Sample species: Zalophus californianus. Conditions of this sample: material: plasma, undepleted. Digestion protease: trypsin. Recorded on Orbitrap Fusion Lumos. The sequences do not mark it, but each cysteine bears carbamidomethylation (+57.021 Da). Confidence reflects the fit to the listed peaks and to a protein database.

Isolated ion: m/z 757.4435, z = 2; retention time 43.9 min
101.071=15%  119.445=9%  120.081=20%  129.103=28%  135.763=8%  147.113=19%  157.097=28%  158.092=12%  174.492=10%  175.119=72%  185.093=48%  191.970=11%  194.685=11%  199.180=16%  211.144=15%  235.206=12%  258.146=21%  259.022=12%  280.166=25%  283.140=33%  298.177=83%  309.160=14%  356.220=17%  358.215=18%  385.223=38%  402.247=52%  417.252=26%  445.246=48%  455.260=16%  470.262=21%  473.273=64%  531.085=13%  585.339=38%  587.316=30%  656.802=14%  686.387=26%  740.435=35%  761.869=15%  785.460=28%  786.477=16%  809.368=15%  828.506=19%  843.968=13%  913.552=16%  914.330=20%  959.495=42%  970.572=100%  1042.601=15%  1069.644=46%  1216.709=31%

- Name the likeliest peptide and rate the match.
  1) SPLFVGKVVNPTQK - 0.99

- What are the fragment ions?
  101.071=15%[immonium Q]  119.445=9%[?]  120.081=20%[immonium F]  129.103=28%[y1-H2O]  135.763=8%[?]  147.113=19%[y1]  157.097=28%[a2]  158.092=12%[?]  174.492=10%[?]  175.119=72%[?]  185.093=48%[b2]  191.970=11%[?]  194.685=11%[?]  199.180=16%[?]  211.144=15%[internal PL]  235.206=12%[?]  258.146=21%[y2-NH3]  259.022=12%[?]  280.166=25%[b3-H2O]  283.140=33%[?]  298.177=83%[b3]  309.160=14%[?]  356.220=17%[?]  358.215=18%[internal PLF]  385.223=38%[?]  402.247=52%[?]  417.252=26%[a4]  445.246=48%[b4]  455.260=16%[y4-H2O]  470.262=21%[?]  473.273=64%[y4]  531.085=13%[?]  585.339=38%[?]  587.316=30%[y5]  656.802=14%[?]  686.387=26%[y6]  740.435=35%[?]  761.869=15%[?]  785.460=28%[y7]  786.477=16%[?]  809.368=15%[?]  828.506=19%[b8]  843.968=13%[?]  913.552=16%[y8]  914.330=20%[?]  959.495=42%[?]  970.572=100%[y9]  1042.601=15%[?]  1069.644=46%[y10]  1216.709=31%[y11]

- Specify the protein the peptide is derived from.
  Alpha-1-antitrypsin (LOC113909083, A0A6P9FKJ0), residues 408 to 421.

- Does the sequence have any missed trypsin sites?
  After K7; 1 in total.

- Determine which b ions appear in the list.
  b2, b3, b4 and b8.

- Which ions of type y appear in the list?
  y1, y4, y5, y6, y7, y8, y9, y10 and y11.